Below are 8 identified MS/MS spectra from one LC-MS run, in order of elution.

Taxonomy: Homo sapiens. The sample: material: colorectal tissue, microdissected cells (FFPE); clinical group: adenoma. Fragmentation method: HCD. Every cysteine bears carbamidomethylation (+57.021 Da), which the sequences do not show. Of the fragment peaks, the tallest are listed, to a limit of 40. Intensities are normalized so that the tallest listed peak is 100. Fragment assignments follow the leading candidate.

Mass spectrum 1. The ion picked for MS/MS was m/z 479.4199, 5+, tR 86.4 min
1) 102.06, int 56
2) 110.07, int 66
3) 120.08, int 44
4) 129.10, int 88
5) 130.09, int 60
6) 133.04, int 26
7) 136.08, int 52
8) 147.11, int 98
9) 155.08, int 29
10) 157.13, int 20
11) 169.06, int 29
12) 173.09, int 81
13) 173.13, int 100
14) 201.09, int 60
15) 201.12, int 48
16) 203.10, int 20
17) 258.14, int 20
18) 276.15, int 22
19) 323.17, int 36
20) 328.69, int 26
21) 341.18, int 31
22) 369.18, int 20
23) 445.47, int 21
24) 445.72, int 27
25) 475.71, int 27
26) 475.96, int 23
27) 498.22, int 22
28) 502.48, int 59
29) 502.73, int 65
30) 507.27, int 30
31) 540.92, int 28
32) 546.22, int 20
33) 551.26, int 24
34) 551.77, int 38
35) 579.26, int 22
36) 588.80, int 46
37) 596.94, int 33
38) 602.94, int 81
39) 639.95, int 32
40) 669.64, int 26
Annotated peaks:
m/z 147.11: y1 +K
m/z 328.69: y6^2+
m/z 540.92: y14^3+
m/z 579.26: y15^3+ +D
m/z 602.94: y16^3+ +A
m/z 669.64: y18^3+ +AE
m/z 129.10: y1-H2O
m/z 130.09: y1-NH3
m/z 169.06: b2-H2O
m/z 369.18: b4-H2O
m/z 102.06: a1
m/z 258.14: internal GSL
m/z 110.07: Imm-H
Sequence: EGSLAEADHTAHEEMEAHTTVK, high, 90%
Bond coverage: 6 of 21
Taxon: Homo sapiens

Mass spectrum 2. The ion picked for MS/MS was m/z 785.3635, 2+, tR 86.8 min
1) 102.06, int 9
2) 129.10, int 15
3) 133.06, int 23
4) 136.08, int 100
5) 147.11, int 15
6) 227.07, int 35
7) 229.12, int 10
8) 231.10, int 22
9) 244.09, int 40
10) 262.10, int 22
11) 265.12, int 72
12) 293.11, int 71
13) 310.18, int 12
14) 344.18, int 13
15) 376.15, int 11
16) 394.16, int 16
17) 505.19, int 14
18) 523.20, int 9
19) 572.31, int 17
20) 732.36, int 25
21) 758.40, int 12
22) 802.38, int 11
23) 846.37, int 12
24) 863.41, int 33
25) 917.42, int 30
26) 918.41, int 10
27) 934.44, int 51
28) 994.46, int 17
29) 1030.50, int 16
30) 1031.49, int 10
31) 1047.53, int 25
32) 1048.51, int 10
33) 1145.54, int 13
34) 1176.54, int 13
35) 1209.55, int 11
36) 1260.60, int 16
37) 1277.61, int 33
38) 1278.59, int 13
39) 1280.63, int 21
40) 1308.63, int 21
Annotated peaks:
m/z 133.06: y1 +N
m/z 262.10: y2 +E
m/z 732.36: y6
m/z 863.41: y7 +M
m/z 934.44: y8 +A
m/z 1047.53: y9 +L
m/z 1176.54: y10 +E
m/z 1277.61: y11 +T
m/z 293.11: b2 +YE
m/z 394.16: b3 +T
m/z 523.20: b4 +E
m/z 994.46: b8
m/z 1209.55: b10 +QS
m/z 1308.63: b11 +V
m/z 244.09: y2-H2O
m/z 846.37: y7-NH3
m/z 917.42: y8-NH3
m/z 1030.50: y9-NH3
m/z 1260.60: y11-NH3
m/z 376.15: b3-H2O
m/z 505.19: b4-H2O
m/z 265.12: a2
m/z 1280.63: a11
m/z 229.12: internal VE
m/z 231.10: internal ET
m/z 344.18: internal TEL
m/z 102.06: Imm-E
m/z 136.08: Imm-Y
Sequence: YETELAMRQSVEN, very high, 99%
Bond coverage: 10 of 12
Taxon: Homo sapiens

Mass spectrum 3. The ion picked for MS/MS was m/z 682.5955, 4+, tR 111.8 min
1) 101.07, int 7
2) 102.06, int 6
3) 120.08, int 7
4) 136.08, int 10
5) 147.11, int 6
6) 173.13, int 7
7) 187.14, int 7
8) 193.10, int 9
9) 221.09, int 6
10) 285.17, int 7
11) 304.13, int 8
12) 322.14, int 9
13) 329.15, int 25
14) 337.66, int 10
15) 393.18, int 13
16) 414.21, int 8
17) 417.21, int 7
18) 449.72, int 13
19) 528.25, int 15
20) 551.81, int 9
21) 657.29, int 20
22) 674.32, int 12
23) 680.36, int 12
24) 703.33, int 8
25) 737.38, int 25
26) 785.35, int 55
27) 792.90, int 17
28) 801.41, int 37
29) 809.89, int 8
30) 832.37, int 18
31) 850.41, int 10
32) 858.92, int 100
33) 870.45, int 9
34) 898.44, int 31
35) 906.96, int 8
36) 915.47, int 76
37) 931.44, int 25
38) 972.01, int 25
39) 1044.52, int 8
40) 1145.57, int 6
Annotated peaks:
m/z 417.21: y7^2+
m/z 551.81: y9^2+ +IR
m/z 680.36: y11^2+ +QE
m/z 737.38: y12^2+ +N
m/z 801.41: y13^2+ +Q
m/z 858.92: y14^2+ +D
m/z 915.47: y15^2+ +L
m/z 972.01: y16^2+ +L
m/z 285.17: b2 +RQ
m/z 414.21: b3 +E
m/z 528.25: b4 +N
m/z 657.29: b5 +E
m/z 329.15: b5^2+
m/z 785.35: b6 +Q
m/z 393.18: b6^2+
m/z 898.44: b7 +L
m/z 449.72: b7^2+
m/z 792.90: y13-NH3^2+
m/z 850.41: y14-NH3^2+
m/z 906.96: y15-NH3^2+
m/z 101.07: Imm-Q
m/z 102.06: Imm-E
Sequence: RQENEQLLDQNQEIRASQRSWV, very high, 99%
Bond coverage: 12 of 21
Taxon: Homo sapiens

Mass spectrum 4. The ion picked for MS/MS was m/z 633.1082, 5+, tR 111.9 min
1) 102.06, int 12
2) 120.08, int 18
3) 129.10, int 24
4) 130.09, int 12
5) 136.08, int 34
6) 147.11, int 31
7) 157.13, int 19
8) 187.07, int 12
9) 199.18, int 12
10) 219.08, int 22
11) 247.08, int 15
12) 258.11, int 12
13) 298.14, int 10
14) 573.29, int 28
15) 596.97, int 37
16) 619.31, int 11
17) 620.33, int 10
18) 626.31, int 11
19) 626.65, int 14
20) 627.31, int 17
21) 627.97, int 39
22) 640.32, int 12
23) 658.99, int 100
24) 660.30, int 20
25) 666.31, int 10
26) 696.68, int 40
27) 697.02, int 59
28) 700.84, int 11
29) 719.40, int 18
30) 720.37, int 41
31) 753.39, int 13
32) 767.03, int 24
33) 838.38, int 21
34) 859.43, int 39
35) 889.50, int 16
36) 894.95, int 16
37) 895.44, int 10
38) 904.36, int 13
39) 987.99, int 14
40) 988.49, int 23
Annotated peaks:
m/z 147.11: y1 +K
m/z 753.39: y13^2+
m/z 859.43: y15^2+ +PD
m/z 573.29: y15^3+
m/z 894.95: y16^2+ +A
m/z 596.97: y16^3+
m/z 987.99: y18^2+ +GE
m/z 658.99: y18^3+
m/z 696.68: y19^3+ +L
m/z 720.37: y20^3+ +A
m/z 904.36: b10
m/z 129.10: y1-H2O
m/z 130.09: y1-NH3
m/z 187.07: internal GE
m/z 258.11: internal QE
m/z 298.14: internal EAP
m/z 102.06: Imm-E
m/z 136.08: Imm-Y
m/z 697.02: y19^3+ iso1
m/z 988.49: y18^2+ iso1
Sequence: GSSAQEEASGVALGEAPDHSYESLRVTSAQK, high, 90%
Bond coverage: 8 of 30
Taxon: Homo sapiens

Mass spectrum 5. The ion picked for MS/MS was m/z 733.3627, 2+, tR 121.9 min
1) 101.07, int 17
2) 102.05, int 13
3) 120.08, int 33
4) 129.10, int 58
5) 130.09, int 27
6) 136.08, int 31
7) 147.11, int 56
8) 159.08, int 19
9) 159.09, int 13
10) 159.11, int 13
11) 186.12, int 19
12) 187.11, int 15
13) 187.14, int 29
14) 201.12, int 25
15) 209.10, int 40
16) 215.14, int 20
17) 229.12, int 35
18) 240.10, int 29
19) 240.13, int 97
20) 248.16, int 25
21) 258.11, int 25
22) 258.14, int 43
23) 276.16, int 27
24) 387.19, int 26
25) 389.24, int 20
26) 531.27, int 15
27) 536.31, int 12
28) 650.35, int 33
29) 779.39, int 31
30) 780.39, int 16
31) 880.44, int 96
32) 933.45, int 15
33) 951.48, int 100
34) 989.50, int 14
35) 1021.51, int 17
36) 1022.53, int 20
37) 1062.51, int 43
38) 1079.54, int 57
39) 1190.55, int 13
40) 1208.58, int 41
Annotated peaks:
m/z 147.11: y1 +K
m/z 276.16: y2 +E
m/z 389.24: y3 +L
m/z 536.31: y4 +F
m/z 650.35: y5 +N
m/z 779.39: y6 +E
m/z 880.44: y7 +T
m/z 951.48: y8 +A
m/z 1079.54: y9 +Q
m/z 1208.58: y10 +E
m/z 159.08: b2 +AS
m/z 258.14: b3 +V
m/z 387.19: b4 +E
m/z 129.10: y1-H2O
m/z 130.09: y1-NH3
m/z 1062.51: y9-NH3
m/z 531.27: y9-H2O^2+
m/z 240.13: b3-H2O
m/z 159.11: internal SV-CO
m/z 187.11: internal SV
m/z 201.12: internal VE-CO
m/z 229.12: internal VE
m/z 240.10: internal EQ-H2O
m/z 258.11: internal EQ
m/z 101.07: Imm-Q
m/z 102.05: Imm-E
m/z 120.08: Imm-F
Sequence: ASVEQATENFLEK, very high, 99%
Bond coverage: 11 of 12
Taxon: Homo sapiens

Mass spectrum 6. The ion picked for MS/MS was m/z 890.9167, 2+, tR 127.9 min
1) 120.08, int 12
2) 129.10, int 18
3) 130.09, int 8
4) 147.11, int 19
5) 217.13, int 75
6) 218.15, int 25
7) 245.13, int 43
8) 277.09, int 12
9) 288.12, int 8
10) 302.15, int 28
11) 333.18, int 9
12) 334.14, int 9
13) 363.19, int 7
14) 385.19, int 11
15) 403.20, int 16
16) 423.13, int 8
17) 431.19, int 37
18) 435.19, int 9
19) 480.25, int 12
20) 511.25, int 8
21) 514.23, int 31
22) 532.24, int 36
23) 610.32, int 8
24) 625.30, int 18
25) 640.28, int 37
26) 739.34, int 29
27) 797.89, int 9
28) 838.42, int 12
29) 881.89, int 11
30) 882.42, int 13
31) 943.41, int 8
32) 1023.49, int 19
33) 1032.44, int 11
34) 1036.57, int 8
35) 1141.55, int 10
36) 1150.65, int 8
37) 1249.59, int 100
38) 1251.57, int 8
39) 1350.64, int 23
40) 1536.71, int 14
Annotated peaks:
m/z 147.11: y1 +K
m/z 218.15: y2 +A
m/z 333.18: y3 +D
m/z 480.25: y4 +F
m/z 640.28: y5 +C
m/z 739.34: y6 +V
m/z 838.42: y7 +V
m/z 1023.49: y9 +GQ
m/z 1249.59: y11 +PE
m/z 625.30: y11^2+
m/z 1350.64: y12 +T
m/z 1536.71: y14 +GE
m/z 245.13: b2 +PF
m/z 302.15: b3 +G
m/z 431.19: b4 +E
m/z 532.24: b5 +T
m/z 943.41: b9
m/z 1141.55: b11 +VV
m/z 129.10: y1-H2O
m/z 130.09: y1-NH3
m/z 514.23: b5-H2O
m/z 217.13: a2
m/z 403.20: a4
m/z 288.12: internal GET
m/z 334.14: internal FGE
m/z 423.13: internal CFD
m/z 435.19: internal FGET
m/z 511.25: internal PEGQV
m/z 610.32: internal PEGQVV
m/z 120.08: Imm-F
Sequence: PFGETPEGQVVCFDAK, very high, 99%
Bond coverage: 12 of 15
Taxon: Homo sapiens

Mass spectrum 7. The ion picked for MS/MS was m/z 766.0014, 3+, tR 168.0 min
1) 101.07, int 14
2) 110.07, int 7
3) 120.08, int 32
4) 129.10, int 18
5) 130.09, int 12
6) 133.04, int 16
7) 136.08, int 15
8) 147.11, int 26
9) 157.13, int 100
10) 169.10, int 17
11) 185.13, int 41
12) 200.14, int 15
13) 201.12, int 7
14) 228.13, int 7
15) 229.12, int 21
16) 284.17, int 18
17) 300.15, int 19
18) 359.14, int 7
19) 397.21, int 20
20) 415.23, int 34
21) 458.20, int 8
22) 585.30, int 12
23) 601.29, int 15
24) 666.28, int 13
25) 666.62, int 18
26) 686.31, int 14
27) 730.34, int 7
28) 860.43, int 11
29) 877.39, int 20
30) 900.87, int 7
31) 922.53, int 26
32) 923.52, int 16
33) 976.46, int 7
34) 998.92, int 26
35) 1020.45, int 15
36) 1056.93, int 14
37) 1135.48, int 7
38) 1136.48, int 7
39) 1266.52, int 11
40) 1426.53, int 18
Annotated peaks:
m/z 147.11: y1 +K
m/z 284.17: y2 +H
m/z 585.30: y5 +DSV
m/z 860.43: y7 +FQ
m/z 1020.45: y8 +C
m/z 1135.48: y9 +D
m/z 1266.52: y10 +M
m/z 1426.53: y11 +C
m/z 998.92: y16^2+
m/z 666.28: y16^3+
m/z 185.13: b2 +AI
m/z 300.15: b3 +D
m/z 397.21: b4 +P
m/z 129.10: y1-H2O
m/z 130.09: y1-NH3
m/z 157.13: a2
m/z 201.12: internal ID-CO
m/z 229.12: internal ID
m/z 359.14: internal PTC
m/z 458.20: internal PTCV
m/z 101.07: Imm-Q
m/z 110.07: Imm-H
m/z 120.08: Imm-F
m/z 133.04: Imm-C(cam)
m/z 666.62: y16^3+ iso1
m/z 1136.48: y9 iso1
Sequence: AIDPTCVLCMDCFQDSVHK, very high, 99%
Bond coverage: 11 of 18
Taxon: Homo sapiens

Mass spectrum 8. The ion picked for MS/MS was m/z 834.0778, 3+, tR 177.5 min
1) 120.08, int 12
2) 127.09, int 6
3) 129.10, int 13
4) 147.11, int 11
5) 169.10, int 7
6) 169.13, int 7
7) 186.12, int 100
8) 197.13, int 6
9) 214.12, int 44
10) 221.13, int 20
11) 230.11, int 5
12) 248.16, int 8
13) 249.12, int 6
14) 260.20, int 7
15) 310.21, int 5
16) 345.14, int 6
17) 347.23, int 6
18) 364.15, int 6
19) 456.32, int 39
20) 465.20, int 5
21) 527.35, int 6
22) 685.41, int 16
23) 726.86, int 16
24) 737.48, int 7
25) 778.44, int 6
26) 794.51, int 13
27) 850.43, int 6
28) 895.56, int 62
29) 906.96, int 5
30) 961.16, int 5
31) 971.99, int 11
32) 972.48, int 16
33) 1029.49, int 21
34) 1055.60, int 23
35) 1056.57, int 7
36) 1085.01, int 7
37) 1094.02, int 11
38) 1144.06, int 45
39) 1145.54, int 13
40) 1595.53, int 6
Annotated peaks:
m/z 147.11: y1 +K
m/z 260.20: y2 +I
m/z 456.32: y4 +PV
m/z 527.35: y5 +A
m/z 737.48: y7 +PL
m/z 794.51: y8 +G
m/z 971.99: y17^2+
m/z 1144.06: y20^2+ +TQD
m/z 214.12: b2 +NV
m/z 129.10: y1-H2O
m/z 1085.01: y19-NH3^2+
m/z 186.12: a2
m/z 169.10: internal AP
m/z 169.13: internal PV-CO
m/z 197.13: internal PV
m/z 221.13: internal TF-CO
m/z 230.11: internal TQ
m/z 249.12: internal TF
m/z 310.21: internal PVI
m/z 345.14: internal TQD
m/z 120.08: Imm-F
Sequence: NVTQDMLCTHEETFGPLAPVIK, high, 90%
Bond coverage: 8 of 21
Taxon: Homo sapiens